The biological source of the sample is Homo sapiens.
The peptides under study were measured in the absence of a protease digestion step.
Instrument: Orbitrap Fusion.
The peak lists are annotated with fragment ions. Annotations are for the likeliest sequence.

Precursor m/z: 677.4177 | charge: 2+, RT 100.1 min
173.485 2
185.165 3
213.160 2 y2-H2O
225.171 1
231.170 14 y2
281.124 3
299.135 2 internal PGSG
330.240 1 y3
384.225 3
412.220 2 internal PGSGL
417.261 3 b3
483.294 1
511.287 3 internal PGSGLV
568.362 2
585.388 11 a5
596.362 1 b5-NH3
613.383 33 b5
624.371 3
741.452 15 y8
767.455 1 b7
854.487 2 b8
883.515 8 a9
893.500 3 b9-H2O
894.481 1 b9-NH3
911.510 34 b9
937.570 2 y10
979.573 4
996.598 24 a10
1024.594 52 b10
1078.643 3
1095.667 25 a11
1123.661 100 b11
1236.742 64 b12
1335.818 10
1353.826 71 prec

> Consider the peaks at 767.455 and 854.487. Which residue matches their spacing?
The residue mass of serine (S) is 87.032, which matches the gap of 87.032.

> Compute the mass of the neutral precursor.
It comes to 1352.821 Da, via (m/z − 1.00728) × 2.

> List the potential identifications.
RLFPVPGSGLVLV
Confidence: very strong

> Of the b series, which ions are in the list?
b3, b5, b7, b8, b9, b10, b11 and b12.

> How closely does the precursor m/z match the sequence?
Error +2.1 ppm vs. calculated m/z 677.4163.

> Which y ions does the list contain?
y2, y3, y8 and y10.